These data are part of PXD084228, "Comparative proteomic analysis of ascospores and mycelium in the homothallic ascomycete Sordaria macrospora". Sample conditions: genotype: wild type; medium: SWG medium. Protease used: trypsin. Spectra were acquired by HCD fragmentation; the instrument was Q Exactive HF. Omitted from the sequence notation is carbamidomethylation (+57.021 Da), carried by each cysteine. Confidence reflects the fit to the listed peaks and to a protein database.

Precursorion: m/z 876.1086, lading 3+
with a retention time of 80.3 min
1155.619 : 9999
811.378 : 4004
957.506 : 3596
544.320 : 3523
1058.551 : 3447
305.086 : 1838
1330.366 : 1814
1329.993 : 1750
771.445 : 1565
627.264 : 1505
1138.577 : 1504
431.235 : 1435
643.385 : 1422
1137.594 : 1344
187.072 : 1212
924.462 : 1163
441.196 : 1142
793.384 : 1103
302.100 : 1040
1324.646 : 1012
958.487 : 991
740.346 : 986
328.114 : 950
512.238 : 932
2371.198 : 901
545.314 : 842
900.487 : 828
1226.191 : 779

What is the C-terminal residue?
Arginine, R.

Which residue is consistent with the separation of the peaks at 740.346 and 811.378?
It works out to 71.032, which fits alanine (A) (residue mass 71.037).

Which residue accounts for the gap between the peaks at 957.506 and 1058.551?
The difference is 101.045, which corresponds to threonine (T), residue mass 101.048.

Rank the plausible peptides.
LPDDLADALVDADFPTGEQVINAAR
Match confidence: 99%

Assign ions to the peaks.
431.235 (y4), 544.320 (y5 +I), 643.385 (y6 +V), 771.445 (y7 +Q), 900.487 (y8 +E), 957.506 (y9 +G), 1058.551 (y10 +T), 1155.619 (y11 +P), 441.196 (b4), 740.346 (b7 +LAD), 811.378 (b8 +A), 924.462 (b9 +L), 1138.577 (b11 +VD), 1137.594 (y11-H2O), 187.072 (AD internal), 302.100 (DAD internal), 328.114 (PDD internal), 627.264 (PDDLAD internal)

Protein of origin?
Transcription elongation factor Spt6 (SMACR_06525, A0A8S8ZCZ9), residues 510 to 534.

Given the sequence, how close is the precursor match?
Theoretical m/z = 876.1047, thus error = +4.5 ppm.

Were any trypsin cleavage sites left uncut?
No missed sites.

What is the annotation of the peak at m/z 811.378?
For m/z 811.378, the assignment is b8: the first 8 residues (LPDDLADA), charge 1+.